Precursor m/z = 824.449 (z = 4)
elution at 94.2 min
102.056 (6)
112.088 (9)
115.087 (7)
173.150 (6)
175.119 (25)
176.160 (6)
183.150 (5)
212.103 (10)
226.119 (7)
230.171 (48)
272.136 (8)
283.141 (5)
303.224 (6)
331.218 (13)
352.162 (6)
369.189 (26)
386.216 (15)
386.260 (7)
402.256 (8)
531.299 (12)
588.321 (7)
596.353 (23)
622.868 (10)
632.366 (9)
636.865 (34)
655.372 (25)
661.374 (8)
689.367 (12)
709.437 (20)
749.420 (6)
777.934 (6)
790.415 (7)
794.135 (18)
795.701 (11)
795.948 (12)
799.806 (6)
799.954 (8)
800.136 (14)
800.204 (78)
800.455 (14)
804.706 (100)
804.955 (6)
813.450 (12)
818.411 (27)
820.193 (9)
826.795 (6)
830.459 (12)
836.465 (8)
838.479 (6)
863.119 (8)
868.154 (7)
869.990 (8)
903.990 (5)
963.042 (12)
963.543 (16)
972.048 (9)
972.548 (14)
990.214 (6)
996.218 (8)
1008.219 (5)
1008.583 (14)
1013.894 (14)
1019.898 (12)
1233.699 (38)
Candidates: {"[+229.1629]-TAEGTEPK[+229.1629]PQGAIRS[+79.9663]PQGLELPLPNR": "99%"}
PTMs: a TMT 6/10/11-plex tag on the N-terminus, a TMT 6/10/11-plex tag on K8 and phosphorylation on S15
Chemical formula: C135[13C]8H239N38[15N]2O46P
Calculated mass: 3293.7539 Da
Explained intensity: 50%
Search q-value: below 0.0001
Protein match: Ankyrin-2 (Ank2, Q8C8R3)
Location: 2350-2375
Protein's organism: Mus musculus
Measured neutral mass: 3293.767 Da
Stretches of unproven order: P7-K8, P9-Q10, P16-Q17, G18-L19, P22-L23, P24-N25
Peaks accounted for: intact tag 230.17; y11 1233.70; b8++ 636.87; b6 818.41; y3-NH3 369.19; y1 175.12; y5 596.35; y6 709.44; y18-H3PO4++ M+1 963.54; y3 386.22; y9 1008.58; b1 331.22; b3 531.30; y18-H3PO4++ 963.04; b12++ 813.45; b5 689.37; b14+++ 632.37; precursor-NH3++++ 820.19; immonium R-NH3 112.09; b2 402.26; a5 661.37; y2-NH3 272.14; precursor-H3PO4++++ 799.95; b13++ 869.99; a6 790.42; b4 588.32; b11++ 777.93; a1 303.22; b10++ 749.42; immonium E 102.06; y7 838.48; internal PQG 283.14

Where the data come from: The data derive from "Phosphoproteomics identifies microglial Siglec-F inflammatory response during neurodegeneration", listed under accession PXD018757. The sample under study is from Mus musculus. The sample: method: TMT labelled, phosphopeptide enrichment, LC-MS/MS. The protease here was trypsin. Fragmentation technique: HCD.